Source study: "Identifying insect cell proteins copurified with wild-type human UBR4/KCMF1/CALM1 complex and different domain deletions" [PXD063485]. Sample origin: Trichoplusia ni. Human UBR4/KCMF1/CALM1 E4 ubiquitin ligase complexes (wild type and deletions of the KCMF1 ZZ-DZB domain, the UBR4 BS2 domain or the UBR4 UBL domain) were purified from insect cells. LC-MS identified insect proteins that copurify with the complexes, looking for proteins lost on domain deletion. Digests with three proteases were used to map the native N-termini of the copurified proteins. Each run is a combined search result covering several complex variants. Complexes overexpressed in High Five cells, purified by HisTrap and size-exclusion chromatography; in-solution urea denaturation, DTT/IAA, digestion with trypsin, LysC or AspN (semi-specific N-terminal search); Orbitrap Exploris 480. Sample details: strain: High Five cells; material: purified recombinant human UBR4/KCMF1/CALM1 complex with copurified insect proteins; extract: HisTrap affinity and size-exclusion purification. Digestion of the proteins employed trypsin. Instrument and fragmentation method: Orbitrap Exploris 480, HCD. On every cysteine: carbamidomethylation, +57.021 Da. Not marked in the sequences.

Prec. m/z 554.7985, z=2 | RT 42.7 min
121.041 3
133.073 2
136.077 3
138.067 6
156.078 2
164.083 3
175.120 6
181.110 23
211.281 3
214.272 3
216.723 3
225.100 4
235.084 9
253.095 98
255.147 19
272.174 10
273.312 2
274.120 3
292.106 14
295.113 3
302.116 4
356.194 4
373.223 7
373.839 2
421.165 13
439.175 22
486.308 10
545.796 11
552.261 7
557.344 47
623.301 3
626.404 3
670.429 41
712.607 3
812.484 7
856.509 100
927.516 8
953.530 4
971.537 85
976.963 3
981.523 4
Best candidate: HDWLALTPR
Probability: 0.99
Modifications: none
Precursor error: -0.1 ppm
Explained intensity: 84%
Cleavages seen: 8 of 8
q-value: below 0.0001
Source protein: Metastasis-associated protein MTA3 (LOC113504993, A0A7E5WRR6)
Location: 632-640
Species: Trichoplusia ni
Measured neutral mass: 1107.582 Da
Residues the ladder does not order: none
Interpreted peaks: 175.12 -> y1; 225.10 -> a2; 235.08 -> b2-H2O; 253.10 -> b2; 255.15 -> y2-NH3; 272.17 -> y2; 274.12 -> DW-CO internal; 302.12 -> DW internal; 356.19 -> y3-NH3; 373.22 -> y3; 421.17 -> b3-H2O; 439.18 -> b3; 486.31 -> y4; 545.80 -> prec-H2O^2; 552.26 -> b4; 557.34 -> y5; 623.30 -> b5; 670.43 -> y6; 856.51 -> y7; 953.53 -> y8-H2O; 971.54 -> y8